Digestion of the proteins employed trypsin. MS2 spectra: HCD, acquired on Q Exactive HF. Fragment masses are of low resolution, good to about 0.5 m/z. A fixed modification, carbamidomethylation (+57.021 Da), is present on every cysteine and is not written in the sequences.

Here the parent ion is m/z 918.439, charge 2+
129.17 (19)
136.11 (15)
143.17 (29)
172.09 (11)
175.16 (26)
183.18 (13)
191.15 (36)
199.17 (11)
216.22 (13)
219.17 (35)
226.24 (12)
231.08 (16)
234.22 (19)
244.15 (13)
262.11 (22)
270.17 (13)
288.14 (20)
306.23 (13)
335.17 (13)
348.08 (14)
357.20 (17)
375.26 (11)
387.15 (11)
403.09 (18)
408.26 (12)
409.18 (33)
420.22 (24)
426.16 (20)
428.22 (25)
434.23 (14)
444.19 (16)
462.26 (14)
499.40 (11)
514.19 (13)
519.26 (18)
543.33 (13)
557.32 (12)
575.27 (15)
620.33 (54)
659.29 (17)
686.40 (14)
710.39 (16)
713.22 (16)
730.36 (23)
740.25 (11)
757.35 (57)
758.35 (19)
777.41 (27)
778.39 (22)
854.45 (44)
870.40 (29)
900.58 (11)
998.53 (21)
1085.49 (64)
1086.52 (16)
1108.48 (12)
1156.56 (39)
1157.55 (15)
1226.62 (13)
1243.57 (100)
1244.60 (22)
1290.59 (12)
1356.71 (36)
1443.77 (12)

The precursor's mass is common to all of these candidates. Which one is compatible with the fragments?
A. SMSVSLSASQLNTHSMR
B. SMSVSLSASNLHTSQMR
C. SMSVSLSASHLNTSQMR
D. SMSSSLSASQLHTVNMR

SMSSSLSASQLHTVNMR, choice D.

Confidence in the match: 0.99
Assignments:
175.16 → y1
191.15 → a2
219.17 → b2
288.14 → b3-H2O or y2-H2O
306.23 → y2 or b3
420.22 → y3
462.26 → b5-H2O
519.26 → y4
543.33 → y9++
575.27 → b6-H2O
620.33 → y5
659.29 → b13++
757.35 → y6
758.35 → y6 isotope
870.40 → y7
998.53 → y8
1085.49 → y9
1086.52 → y9 isotope
1156.56 → y10
1157.55 → y10 isotope
1226.62 → y11-NH3
1243.57 → y11
1244.60 → y11 isotope
1356.71 → y12
1443.77 → y13